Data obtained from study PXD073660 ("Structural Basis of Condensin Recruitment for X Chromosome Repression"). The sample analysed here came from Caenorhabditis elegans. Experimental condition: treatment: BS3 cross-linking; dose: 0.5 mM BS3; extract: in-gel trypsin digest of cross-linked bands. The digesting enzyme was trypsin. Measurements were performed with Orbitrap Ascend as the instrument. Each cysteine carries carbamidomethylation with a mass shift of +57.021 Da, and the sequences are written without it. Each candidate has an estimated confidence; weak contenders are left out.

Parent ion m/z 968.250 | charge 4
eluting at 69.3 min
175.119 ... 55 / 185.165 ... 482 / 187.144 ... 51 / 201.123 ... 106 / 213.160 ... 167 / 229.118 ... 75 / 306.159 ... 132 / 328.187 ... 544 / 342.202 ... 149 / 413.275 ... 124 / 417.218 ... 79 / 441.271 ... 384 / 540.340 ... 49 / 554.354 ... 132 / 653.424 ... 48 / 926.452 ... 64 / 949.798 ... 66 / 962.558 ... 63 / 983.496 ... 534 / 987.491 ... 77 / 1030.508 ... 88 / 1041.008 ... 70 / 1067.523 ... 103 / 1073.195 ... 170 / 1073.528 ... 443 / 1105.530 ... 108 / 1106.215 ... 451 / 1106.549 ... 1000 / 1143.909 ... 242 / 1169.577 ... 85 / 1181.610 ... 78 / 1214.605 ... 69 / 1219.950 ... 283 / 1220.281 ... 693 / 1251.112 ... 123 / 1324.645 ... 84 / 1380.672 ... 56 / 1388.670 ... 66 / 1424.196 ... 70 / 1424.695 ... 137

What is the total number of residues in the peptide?
32 residues.

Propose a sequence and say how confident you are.
VIDLIVQELAQFYKEDPNALFTLFNDRIEEMR
P(correct): 99%

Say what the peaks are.
  1106.549 y27³⁺ iso1
  1220.281 y30³⁺ iso1
  328.187 b3
  983.496 y16²⁺
  185.165 a2
  1106.215 y27³⁺
  1073.528 y26³⁺ iso1
  441.271 b4
  1219.950 y30³⁺
  1143.909 y28³⁺
  1073.195 y26³⁺
  213.160 b2
  342.202 IDL internal
  1424.695 y23²⁺ iso1
  554.354 b5
  306.159 y2
  413.275 a4
  1251.112 y20²⁺
  1105.530 y18²⁺
  201.123 ID-CO internal
  1030.508 y25³⁺
  1169.577 y19²⁺
  1324.645 y21²⁺
  417.218 y6²⁺
  1181.610 y29³⁺
  987.491 y24³⁺
  229.118 ID internal
  1424.196 y23²⁺
  1041.008 y17²⁺
  949.798 y23³⁺
  1388.670 y22²⁺
  926.452 y15-NH3²⁺
  175.119 y1
  653.424 b6

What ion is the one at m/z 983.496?
Identity of m/z 983.496: y16²⁺ - the last 16 residues (PNALFTLFNDRIEEMR), charge 2+.

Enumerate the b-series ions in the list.
b2, b3, b4, b5 and b6.